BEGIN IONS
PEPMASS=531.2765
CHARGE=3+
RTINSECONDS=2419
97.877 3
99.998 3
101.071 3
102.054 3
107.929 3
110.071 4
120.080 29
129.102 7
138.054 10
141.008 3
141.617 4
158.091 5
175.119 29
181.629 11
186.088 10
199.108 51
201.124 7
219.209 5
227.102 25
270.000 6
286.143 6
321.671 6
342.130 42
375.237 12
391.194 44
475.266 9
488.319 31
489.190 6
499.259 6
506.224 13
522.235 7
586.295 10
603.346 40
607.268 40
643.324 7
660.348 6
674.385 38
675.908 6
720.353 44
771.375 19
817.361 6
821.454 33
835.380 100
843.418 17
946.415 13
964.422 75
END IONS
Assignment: KQSGGQGQFADITVR, almost certain, 99%
Mass error: -2.4 ppm; Matched intensity: 31%; Backbone bonds with an ion: 8 of 14; Measured neutral mass: 1590.808 Da
Identified fragments: 101.071 is imm. Q; 120.080 is b2-H2O 2+; 158.091 is y1-NH3; 175.119 is y1; 375.237 is y3; 475.266 is y8 2+; 488.319 is y4; 586.295 is b6; 603.346 is y5; 643.324 is b7; 674.385 is y6; 771.375 is b8; 821.454 is y7

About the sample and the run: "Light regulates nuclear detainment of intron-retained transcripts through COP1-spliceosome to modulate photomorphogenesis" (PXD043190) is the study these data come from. Sample from Arabidopsis thaliana. Recorded for this sample: genotype: DCS3 overexpression (HA tag); treatment: immunoprecipitation bait DCS3 (HA tag). Protein digestion was performed with trypsin. MS instrument: Orbitrap Fusion | fragmentation: HCD.